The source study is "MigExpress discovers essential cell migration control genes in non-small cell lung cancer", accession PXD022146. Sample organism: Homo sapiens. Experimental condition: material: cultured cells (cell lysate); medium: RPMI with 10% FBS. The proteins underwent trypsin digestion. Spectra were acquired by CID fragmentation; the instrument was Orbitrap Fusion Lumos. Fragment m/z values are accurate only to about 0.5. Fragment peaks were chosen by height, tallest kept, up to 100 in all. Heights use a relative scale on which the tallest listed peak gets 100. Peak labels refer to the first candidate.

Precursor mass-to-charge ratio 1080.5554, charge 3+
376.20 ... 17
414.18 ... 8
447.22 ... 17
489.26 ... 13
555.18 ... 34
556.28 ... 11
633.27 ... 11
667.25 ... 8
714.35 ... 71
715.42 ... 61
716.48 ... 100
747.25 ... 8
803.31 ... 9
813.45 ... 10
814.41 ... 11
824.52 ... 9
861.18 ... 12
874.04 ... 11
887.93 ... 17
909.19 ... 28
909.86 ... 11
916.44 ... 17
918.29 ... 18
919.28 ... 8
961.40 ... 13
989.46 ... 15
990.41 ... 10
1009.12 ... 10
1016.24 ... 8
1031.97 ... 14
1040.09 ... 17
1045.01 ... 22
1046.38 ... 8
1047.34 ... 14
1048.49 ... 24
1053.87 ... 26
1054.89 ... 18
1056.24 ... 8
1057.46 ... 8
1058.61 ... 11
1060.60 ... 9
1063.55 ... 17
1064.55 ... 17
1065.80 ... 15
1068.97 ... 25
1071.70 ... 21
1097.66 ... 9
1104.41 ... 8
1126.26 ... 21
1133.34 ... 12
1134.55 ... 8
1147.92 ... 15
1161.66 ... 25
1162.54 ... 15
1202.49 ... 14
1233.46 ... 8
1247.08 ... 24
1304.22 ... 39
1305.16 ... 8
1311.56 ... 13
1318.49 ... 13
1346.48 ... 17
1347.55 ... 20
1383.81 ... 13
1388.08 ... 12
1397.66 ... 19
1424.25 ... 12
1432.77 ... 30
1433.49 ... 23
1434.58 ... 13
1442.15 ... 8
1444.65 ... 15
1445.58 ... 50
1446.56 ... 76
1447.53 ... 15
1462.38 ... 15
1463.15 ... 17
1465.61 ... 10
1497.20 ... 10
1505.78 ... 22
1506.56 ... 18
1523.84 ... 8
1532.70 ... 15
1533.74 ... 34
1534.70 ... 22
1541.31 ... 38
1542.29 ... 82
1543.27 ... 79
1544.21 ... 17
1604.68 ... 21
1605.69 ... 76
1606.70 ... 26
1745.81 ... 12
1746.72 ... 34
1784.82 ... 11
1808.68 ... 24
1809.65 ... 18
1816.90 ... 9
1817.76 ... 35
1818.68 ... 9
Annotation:
376.20  y(1)
447.22  y(2)
633.27  y(3)
747.25  y(4)
989.46  y(7)
1318.49  y(11)
1465.61  y(12)
1311.56  y(22)(2+)
1462.38  y(25)(2+)
803.31  b(6)
916.44  b(7)
1063.55  b(8)
716.48  b(11)(2+)
887.93  b(14)(2+)
961.40  b(15)(2+)
1097.66  b(18)(2+)
1126.26  b(19)(2+)
1161.66  b(20)(2+)
1247.08  b(22)(2+)
1304.22  b(23)(2+)
1397.66  b(24)(2+)
1432.77  b(25)(2+)
990.41  y(7) 13C
Call: [+229.1629]-SGPFGQIFRPDN[-17.0265]FVFGQSGAGNNWAK[+229.1629] 0.70
Observed mass: 3238.644 Da